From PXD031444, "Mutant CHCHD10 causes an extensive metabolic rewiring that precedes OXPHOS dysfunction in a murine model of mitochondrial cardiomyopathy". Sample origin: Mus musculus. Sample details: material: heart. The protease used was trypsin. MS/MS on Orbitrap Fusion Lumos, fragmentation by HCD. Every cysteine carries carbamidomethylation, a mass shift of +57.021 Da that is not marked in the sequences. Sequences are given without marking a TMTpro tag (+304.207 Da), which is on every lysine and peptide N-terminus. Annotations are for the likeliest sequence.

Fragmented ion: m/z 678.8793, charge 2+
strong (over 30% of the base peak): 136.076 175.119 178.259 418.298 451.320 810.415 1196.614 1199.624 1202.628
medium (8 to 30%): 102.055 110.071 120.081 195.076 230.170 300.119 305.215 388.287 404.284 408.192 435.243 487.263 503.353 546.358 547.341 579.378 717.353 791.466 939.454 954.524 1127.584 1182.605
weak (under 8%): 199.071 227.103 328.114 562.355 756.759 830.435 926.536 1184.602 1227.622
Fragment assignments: 175.119 [y1 +R] | 810.415 [y6] | 939.454 [y7 +E] | 418.298 [b1 +L] | 547.341 [b2 +E] | 791.466 [b4 +PF] | 954.524 [b5 +Y] | 926.536 [a5] | 408.192 [int(PFY)] | 102.055 [E immonium] | 120.081 [F immonium] | 136.076 [Y immonium] | 305.215 [intact tag]
Candidate peptides:
  LEPFYVER [0.99]
Formula: C58[13C]7H98N12[15N]2O17 | Error: +2.3 ppm | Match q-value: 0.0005 | Protein match: Dipeptidyl peptidase 8 (Dpp8, Q80YA7) | Location: 42-49 | Species: Mus musculus | Measured neutral mass: 1355.744 Da | Stretches of unproven order: P3-F4, V6-E7